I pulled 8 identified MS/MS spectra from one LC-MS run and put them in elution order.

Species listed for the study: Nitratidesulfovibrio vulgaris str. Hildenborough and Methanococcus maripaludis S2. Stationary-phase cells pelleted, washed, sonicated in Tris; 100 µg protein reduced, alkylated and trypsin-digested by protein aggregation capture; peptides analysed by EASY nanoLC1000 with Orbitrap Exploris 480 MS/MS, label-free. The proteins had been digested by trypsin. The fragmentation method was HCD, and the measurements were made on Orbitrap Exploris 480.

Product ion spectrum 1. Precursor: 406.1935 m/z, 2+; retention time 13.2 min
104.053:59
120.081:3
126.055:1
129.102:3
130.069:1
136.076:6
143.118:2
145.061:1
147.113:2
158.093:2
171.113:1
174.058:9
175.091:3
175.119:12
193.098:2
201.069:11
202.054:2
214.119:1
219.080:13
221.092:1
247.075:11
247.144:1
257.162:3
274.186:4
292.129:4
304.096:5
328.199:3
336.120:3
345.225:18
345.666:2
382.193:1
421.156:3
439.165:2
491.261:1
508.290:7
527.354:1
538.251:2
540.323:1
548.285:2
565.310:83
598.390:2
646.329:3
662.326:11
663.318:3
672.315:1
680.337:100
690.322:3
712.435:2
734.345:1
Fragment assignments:
- 680.337: y6
- 565.310: y5
- 104.053: Imm-M
- 345.225: y3
- 219.080: a2
- 175.119: y1
- 662.326: y6-18
- 247.075: b2
- 508.290: y4
- 136.076: Imm-Y
- 304.096: b3
- 274.186: y2
- 292.129: int GYA
- 257.162: y2-17
- 328.199: y3-17
- 336.120: int DGY
- 143.118: int AV-28
- 548.285: y5-17
- 193.098: int GY-28
- 158.093: y1-17
- 491.261: y4-17
- 221.092: int GY
- 171.113: int AV
Candidates, best first:
- MDGYAVR - 0.99
Matched intensity: 84% | Order not shown by the fragments: none

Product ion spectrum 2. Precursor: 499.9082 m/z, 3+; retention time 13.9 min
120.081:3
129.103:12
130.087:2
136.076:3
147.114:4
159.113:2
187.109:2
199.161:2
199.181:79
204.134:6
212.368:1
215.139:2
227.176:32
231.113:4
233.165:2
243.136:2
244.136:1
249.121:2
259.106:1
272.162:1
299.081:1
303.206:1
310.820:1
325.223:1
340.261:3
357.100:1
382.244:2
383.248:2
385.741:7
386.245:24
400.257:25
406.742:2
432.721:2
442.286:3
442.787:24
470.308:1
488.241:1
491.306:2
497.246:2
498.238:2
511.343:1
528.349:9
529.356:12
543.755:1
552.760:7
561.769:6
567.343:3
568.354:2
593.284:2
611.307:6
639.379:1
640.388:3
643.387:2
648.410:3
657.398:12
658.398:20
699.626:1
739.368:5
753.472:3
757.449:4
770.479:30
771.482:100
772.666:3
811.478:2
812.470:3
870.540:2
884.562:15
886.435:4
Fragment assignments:
- 129.103: y1-18
- 552.760: y9-18(2+)
- 561.769: y9(2+)
- 611.307: y10(2+)
- 147.114: y1
- 136.076: Imm-Y
- 120.081: Imm-F
- 497.246: y8(2+)
- 498.238: y4
- 249.121: a2
- 130.087: y1-17
- 432.721: y7(2+)
- 488.241: y8-18(2+)
- 259.106: b2-18
Candidates, best first:
- EFVEETHKYGMK - 0.90
Matched intensity: 10% | Protein's organism: Methanococcus maripaludis | Order not shown by the fragments: E1-F2, T6-K8, Y9-M11
Likely also present: IILEKPVGK, 2+, precursor 498.83. Ions: y2 204.134, b2 227.176, y3 303.206, b3 340.261, y4 400.257, y5 528.349, y6 657.398, y7 770.479

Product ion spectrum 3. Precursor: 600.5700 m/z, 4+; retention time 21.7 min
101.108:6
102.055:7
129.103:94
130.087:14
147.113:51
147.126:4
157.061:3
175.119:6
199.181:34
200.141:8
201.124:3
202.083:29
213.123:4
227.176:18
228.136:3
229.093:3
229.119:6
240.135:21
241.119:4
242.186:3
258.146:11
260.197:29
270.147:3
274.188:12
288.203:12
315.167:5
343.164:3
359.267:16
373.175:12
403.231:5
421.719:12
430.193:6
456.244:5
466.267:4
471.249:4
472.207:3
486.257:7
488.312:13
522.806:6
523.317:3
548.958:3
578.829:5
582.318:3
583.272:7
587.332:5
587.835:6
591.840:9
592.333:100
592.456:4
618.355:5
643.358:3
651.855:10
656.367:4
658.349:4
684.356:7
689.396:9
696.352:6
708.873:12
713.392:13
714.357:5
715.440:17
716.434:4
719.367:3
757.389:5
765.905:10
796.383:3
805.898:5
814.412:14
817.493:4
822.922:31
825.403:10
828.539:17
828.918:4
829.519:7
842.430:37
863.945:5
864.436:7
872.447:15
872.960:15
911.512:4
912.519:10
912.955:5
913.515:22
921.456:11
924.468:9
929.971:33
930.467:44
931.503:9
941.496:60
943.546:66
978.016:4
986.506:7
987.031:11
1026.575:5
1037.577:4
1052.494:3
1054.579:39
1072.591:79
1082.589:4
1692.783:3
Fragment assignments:
- 930.467: y16(2+) isotope
- 199.181: a2
- 929.971: y16(2+)
- 822.922: y14(2+)
- 913.515: y8-18
- 227.176: b2
- 872.447: y15(2+)
- 814.412: y14-17(2+)
- 708.873: y12(2+)
- 274.188: y2
- 921.456: y16-17(2+)
- 651.855: y11(2+)
- 765.905: y13(2+)
- 689.396: y6
- 102.055: Imm-E
- 986.506: y17(2+)
- 101.108: Imm-K
- 522.806: y9(2+)
- 175.119: y1
- 430.193: int SNID
- 587.835: y10(2+) isotope
- 578.829: y10-17(2+)
- 587.332: y10(2+)
- 403.231: y3
- 757.389: y13-17(2+)
- 618.355: y5
- 315.167: int LSN
- 863.945: y15-17(2+)
- 817.493: y7
- 656.367: b6
- 466.267: y8(2+)
- 343.164: int NID
- 523.317: b5-18
- 548.958: y14(3+)
Candidates, best first:
- ILSNIDVNNNEELNKASKEVR - 0.99
Matched intensity: 27% | Protein's organism: Methanococcus maripaludis | Order not shown by the fragments: S3-N4, S17-K18
Likely also present: KEDLNIEVIK, 2+, precursor 600.85. Ions: y1 147.113, b2 258.146, y2 260.197, y3 359.267, b3 373.175, b4 486.257, y4 488.312, y6 715.440, b7 842.430, b8 941.496, y8 943.546, b9 1054.579, y9 1072.591

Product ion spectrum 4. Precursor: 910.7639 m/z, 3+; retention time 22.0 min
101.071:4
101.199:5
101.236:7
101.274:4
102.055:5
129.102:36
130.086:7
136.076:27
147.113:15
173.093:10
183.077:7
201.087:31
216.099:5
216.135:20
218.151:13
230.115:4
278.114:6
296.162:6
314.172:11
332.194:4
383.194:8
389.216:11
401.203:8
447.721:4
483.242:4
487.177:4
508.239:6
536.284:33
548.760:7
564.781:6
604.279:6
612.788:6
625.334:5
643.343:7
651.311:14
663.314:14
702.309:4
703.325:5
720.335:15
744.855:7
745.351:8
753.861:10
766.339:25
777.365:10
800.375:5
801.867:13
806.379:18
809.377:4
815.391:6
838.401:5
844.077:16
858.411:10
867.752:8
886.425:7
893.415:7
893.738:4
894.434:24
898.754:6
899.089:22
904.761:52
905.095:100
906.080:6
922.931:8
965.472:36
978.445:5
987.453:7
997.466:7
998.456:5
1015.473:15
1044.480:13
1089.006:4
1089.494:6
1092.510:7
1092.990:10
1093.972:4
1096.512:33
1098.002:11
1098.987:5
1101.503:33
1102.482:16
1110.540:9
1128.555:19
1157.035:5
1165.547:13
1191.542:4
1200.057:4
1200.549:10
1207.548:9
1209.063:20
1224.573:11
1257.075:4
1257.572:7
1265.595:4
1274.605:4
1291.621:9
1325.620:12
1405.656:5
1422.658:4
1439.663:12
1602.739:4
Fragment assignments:
- 905.095: prec-17(3+)
- 904.761: prec-18(3+)
- 129.102: y1-18
- 965.472: y9
- 536.284: y5
- 1096.512: y10
- 1101.503: y19(2+)
- 201.087: b2
- 136.076: Imm-Y
- 766.339: y7
- 894.434: y8
- 1209.063: y21(2+)
- 216.135: int SK
- 1128.555: b10
- 806.379: y21(3+)
- 147.113: y1
- 1015.473: b9
- 720.335: y13(2+)
- 663.314: y12(2+)
- 651.311: y6
- 801.867: y14(2+)
- 1165.547: y20(2+)
- 1044.480: y18(2+)
- 218.151: y2
- 1439.663: y13
- 1325.620: y12
- 1224.573: y11
- 314.172: b3
- 1098.002: b19(2+)
- 389.216: y4
- 173.093: a2
- 1200.549: y21-17(2+)
- 753.861: b13(2+)
- 1092.990: y19-17(2+)
- 858.411: y15(2+)
- 1207.548: y11-17
- 1291.621: b11
- 1110.540: b10-18
- 401.203: b4
- 867.752: y23(3+)
- 383.194: b4-18
- 922.931: y16(2+)
- 745.351: b13-17(2+)
- 1257.572: b22(2+) isotope
- 744.855: b13-18(2+)
- 183.077: b2-18
- 130.086: y1-17
- 548.760: y10(2+)
- 997.466: b9-18
- 987.453: y17(2+)
- 886.425: b8
- 643.343: b6
- 1089.494: b19-17(2+)
- 508.239: b9(2+)
- 604.279: y11-17(2+)
- 278.114: int YN
- 612.788: y11(2+)
- 564.781: b10(2+)
- 296.162: b3-18
- 1157.035: y20-17(2+)
- 625.334: b6-18
- 102.055: a1
- 978.445: y17-18(2+)
- 1405.656: b12
- 216.099: int NT
- 332.194: y3
- 101.071: Imm-Q
- 1265.595: y22(2+)
- 1200.057: b21(2+)
- 1274.605: b11-17
- 1257.075: b22(2+)
- 1602.739: y14
- 1191.542: b21-17(2+)
- 447.721: y8(2+)
- 483.242: y9(2+)
- 487.177: int NNEE
- 230.115: int TQ
- 1089.006: b19-18(2+)
- 809.377: b14-17(2+)
Candidates, best first:
- EALSKNNEELYNTQMAKDDFGNAK - 0.99
Matched intensity: 87% | Protein's organism: Methanococcus maripaludis | Order not shown by the fragments: none

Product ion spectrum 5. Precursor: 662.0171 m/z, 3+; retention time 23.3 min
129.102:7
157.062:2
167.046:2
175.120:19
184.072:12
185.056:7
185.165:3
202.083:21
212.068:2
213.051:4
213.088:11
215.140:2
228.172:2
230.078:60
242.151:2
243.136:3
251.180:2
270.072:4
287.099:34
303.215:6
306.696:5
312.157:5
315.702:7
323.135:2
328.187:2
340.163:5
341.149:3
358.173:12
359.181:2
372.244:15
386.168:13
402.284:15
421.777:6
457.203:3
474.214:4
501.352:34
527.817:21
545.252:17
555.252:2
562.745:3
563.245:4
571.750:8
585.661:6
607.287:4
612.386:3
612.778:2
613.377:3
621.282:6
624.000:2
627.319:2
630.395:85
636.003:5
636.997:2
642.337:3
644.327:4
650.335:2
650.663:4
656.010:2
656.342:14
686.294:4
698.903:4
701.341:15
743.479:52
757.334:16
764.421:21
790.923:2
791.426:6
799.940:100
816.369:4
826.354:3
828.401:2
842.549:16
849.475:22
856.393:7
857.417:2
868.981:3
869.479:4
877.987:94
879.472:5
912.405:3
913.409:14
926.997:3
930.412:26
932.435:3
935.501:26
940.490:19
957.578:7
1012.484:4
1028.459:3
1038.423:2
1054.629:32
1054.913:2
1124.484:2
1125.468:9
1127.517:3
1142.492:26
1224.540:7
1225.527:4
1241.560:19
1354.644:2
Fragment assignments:
- 799.940: y14(2+)
- 877.987: y16(2+)
- 630.395: y5
- 230.078: b2
- 743.479: y6
- 501.352: y4
- 287.099: b3
- 1054.629: y9
- 1142.492: b11
- 935.501: y17(2+)
- 930.412: b9
- 849.475: y15(2+)
- 527.817: y9(2+)
- 764.421: y13(2+)
- 202.083: a2
- 1241.560: b12
- 175.120: y1
- 842.549: y7
- 402.284: y3
- 372.244: y6(2+)
- 656.342: prec-17(3+)
- 386.168: b4
- 358.173: a4
- 213.088: int DP
- 1125.468: b11-17
- 571.750: b11(2+)
- 315.702: y5(2+)
- 957.578: y8
- 1224.540: b12-17
- 585.661: y16(3+)
- 421.777: y7(2+)
- 621.282: b12(2+)
- 791.426: y14-17(2+)
- 303.215: y2
- 312.157: int PDV
- 306.696: y5-18(2+)
- 869.479: y16-17(2+)
- 270.072: b3-17
- 698.903: y12(2+)
- 474.214: int MRAD
- 213.051: b2-17
- 563.245: b11-18(2+) isotope
- 457.203: b5
- 912.405: b9-18
- 612.386: y5-18
- 868.981: y16-18(2+)
- 562.745: b11-18(2+)
- 243.136: int IE
- 656.010: prec-18(3+)
- 251.180: y4(2+)
- 1124.484: b11-18
- 212.068: b2-18
- 624.000: y17(3+)
- 328.187: int DVI
- 215.140: int IE-28
- 1354.644: b13
- 228.172: int VK
Candidates, best first:
- NDGVAMRADPDVIEVVKR - 0.99
Matched intensity: 82% | Protein's organism: Methanococcus maripaludis | Order not shown by the fragments: R7-D9

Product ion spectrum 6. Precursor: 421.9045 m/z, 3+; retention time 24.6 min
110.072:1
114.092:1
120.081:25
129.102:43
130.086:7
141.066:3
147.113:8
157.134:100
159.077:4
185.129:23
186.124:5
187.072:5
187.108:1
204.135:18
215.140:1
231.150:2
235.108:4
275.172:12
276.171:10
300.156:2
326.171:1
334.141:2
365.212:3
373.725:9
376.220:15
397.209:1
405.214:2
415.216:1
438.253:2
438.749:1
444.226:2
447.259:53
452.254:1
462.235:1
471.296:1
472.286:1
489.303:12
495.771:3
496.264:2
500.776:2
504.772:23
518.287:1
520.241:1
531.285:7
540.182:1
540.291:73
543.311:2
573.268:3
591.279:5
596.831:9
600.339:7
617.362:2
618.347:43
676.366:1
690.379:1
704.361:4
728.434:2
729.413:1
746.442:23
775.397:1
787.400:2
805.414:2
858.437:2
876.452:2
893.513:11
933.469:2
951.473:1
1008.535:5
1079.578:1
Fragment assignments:
- 157.134: a2
- 540.291: y10(2+)
- 447.259: y8(2+)
- 618.347: y6
- 129.102: y1-18
- 120.081: Imm-F
- 746.442: y7
- 185.129: b2
- 504.772: y9(2+)
- 204.135: y2
- 376.220: y4
- 275.172: y3
- 489.303: y5
- 893.513: y8
- 276.171: int FK
- 596.831: y11(2+)
- 373.725: y7(2+)
- 147.113: y1
- 130.086: y1-17
- 531.285: y10-18(2+)
- 600.339: y6-18
- 187.072: int AD
- 186.124: y2-18
- 1008.535: y9
- 159.077: int AD-28
- 495.771: y9-18(2+)
- 365.212: y7-17(2+)
- 405.214: int FKE
- 300.156: int IAD
- 496.264: y9-17(2+)
- 334.141: int ADF
- 438.253: y8-18(2+)
- 728.434: y7-18
- 775.397: b7
- 520.241: int DFKE
- 462.235: int ADFK
- 438.749: y8-17(2+)
- 729.413: y7-17
- 1079.578: y10
- 187.108: y2-17
- 215.140: int LT
- 471.296: y5-18
Candidates, best first:
- AIADFKELTAGK - 0.99
Matched intensity: 92% | Protein's organism: Methanococcus maripaludis | Order not shown by the fragments: none

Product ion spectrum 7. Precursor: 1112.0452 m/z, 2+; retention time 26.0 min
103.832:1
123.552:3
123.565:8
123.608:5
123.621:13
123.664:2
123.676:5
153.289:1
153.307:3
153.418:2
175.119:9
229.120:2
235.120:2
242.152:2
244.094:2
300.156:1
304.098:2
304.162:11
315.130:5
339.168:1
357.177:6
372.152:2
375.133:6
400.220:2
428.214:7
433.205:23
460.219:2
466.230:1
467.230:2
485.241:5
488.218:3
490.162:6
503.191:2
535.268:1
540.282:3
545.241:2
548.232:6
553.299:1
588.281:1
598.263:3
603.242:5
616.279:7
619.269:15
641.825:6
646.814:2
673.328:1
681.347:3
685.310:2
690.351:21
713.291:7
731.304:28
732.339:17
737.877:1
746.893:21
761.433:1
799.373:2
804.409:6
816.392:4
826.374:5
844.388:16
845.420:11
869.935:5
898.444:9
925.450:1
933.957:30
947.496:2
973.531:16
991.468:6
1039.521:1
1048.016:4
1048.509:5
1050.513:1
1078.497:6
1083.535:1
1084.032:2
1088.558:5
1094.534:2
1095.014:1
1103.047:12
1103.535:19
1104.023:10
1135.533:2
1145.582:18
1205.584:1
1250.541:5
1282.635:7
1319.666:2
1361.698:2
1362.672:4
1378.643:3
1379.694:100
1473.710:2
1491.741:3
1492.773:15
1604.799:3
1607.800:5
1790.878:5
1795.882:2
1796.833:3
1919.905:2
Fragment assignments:
- 1379.694: y12
- 933.957: y17(2+)
- 731.304: b8
- 433.205: y3
- 690.351: y12(2+)
- 746.893: y13(2+)
- 1103.535: prec-17(2+)
- 1145.582: y10
- 844.388: b9
- 973.531: y8
- 1492.773: y13
- 619.269: y5
- 1103.047: prec-18(2+)
- 304.162: y2
- 898.444: y16(2+)
- 175.119: y1
- 713.291: b8-18
- 1282.635: y11
- 428.214: b5
- 616.279: b7
- 357.177: b4
- 641.825: y11(2+)
- 1078.497: b11
- 375.133: int DAGM
- 804.409: y14(2+)
- 991.468: y18(2+)
- 548.232: y4
- 826.374: b9-18
- 1048.509: y19(2+) isotope
- 1250.541: b13
- 1607.800: y14
- 869.935: y15(2+)
- 1790.878: b18
- 485.241: b6
- 1088.558: y9
- 816.392: a9
- 1362.672: y12-17
- 1048.016: y19(2+)
- 1378.643: b14
- 1491.741: b15
- 681.347: y12-18(2+)
- 1604.799: b16
- 598.263: b7-18
- 1473.710: b15-18
- 1795.882: y16
- 1361.698: y12-18
- 1135.533: b12
- 400.220: a5
- 1084.032: y20(2+) isotope
- 244.094: int DAG
- 229.120: int LD
- 235.120: int PH
- 304.098: int GMD
- 242.152: b3
- 467.230: b6-18
- 1919.905: b19
- 925.450: y17-17(2+)
- 588.281: a7
- 300.156: int ALD
- 1083.535: y20(2+)
- 339.168: b4-18
- 737.877: y13-18(2+)
Candidates, best first:
- GALDAGMDIPHGDKIIADEER - 0.99
Matched intensity: 80% | Protein's organism: Methanococcus maripaludis | Order not shown by the fragments: none

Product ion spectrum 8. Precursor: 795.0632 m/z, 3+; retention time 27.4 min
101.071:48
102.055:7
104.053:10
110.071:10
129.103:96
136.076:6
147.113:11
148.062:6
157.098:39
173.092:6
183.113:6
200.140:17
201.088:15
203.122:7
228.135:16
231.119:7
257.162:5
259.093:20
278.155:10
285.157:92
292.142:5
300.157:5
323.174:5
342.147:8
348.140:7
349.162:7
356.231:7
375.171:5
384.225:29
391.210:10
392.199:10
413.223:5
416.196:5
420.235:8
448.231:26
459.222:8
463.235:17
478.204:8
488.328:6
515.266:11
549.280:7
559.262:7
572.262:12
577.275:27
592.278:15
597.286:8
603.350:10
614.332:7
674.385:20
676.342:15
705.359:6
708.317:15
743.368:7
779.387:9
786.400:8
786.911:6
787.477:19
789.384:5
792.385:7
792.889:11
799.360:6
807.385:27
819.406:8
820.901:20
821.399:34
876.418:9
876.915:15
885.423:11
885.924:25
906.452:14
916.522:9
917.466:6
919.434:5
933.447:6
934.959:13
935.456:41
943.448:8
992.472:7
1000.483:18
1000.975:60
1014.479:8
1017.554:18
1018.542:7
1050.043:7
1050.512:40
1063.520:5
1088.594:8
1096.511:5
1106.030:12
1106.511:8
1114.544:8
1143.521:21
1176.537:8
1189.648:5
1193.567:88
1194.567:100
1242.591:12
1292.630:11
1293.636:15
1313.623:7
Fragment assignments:
- 1194.567: y10 isotope
- 129.103: a2
- 285.157: b3
- 1193.567: y10
- 101.071: Imm-Q
- 157.098: b2
- 821.399: y15(2+) isotope
- 384.225: b4
- 820.901: y15(2+)
- 1000.483: y18(2+)
- 463.235: y4
- 592.278: y5
- 1293.636: y11 isotope
- 876.915: y16-17(2+)
- 934.959: y17(2+)
- 1292.630: y11
- 885.423: y16(2+)
- 515.266: b5
- 147.113: y1
- 792.889: y14(2+) isotope
- 104.053: Imm-M
- 278.155: y2
- 391.210: int PGHV
- 110.071: Imm-H
- 392.199: y3
- 876.418: y16-18(2+)
- 597.286: y10(2+)
- 819.406: y7
- 1176.537: y10-17
- 614.332: b6
- 743.368: b7
- 356.231: a4
- 102.055: Imm-E
- 792.385: y14(2+)
- 349.162: int GPGH
- 933.447: y8
- 136.076: Imm-Y
- 705.359: y6
- 292.142: int PGH
- 375.171: y3-17
- 257.162: a3
- 1096.511: y9
- 789.384: prec-17(3+)
Candidates, best first:
- GVQVMVEGPGHVPYNNIEANMK - 0.99
Matched intensity: 55% | Protein's organism: Methanococcus maripaludis | Order not shown by the fragments: G1-V2, P9-H11